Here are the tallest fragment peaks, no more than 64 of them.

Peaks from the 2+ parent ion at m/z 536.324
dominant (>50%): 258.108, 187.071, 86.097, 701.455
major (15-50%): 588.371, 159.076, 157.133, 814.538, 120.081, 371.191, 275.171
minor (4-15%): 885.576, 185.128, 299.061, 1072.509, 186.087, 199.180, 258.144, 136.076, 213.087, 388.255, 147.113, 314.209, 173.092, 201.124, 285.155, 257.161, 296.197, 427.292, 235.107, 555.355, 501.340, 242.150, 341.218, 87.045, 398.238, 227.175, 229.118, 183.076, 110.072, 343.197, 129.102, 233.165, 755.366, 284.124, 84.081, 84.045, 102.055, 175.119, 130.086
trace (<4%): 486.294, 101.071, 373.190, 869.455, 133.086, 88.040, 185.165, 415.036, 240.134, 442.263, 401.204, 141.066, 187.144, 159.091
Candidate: DAAIISLIQK
Reliability: firm
Next best: none found
Molecular formula: C48H86N12O15
Calculated mass: 1070.6336 Da
Share of listed intensity explained: 76%
Bonds covered: 8 of 9
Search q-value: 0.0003
Peak labels: 258.108 b(3), 187.071 b(2), 86.097 imm L/I, 701.455 y(6), 588.371 y(5), 159.076 a(2), 157.133 internal AI-CO, 814.538 y(7), 371.191 b(4), 275.171 y(2), 885.576 y(8), 185.128 internal AI, 199.180 internal II-CO, 258.144 y(2)-NH3, 388.255 y(3), 147.113 y(1), 314.209 internal IIS, 201.124 internal IS, 257.161 y(2)-H2O, 296.197 internal IIS-H2O, 427.292 internal IISL, 501.340 y(4), 242.150 internal IQ, 227.175 internal II, 343.197 a(4), 129.102 y(1)-H2O, 84.081 imm K-NH3, 84.045 imm Q-NH3, 130.086 y(1)-NH3, 101.071 imm Q, 88.040 a(1), 442.263 internal SLIQ

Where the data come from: Sample species: Arabidopsis thaliana. Protease: trypsin. Instrument of acquisition: Q Exactive HF. Fragments with a clear isotope pattern were recalculated as singly charged ions.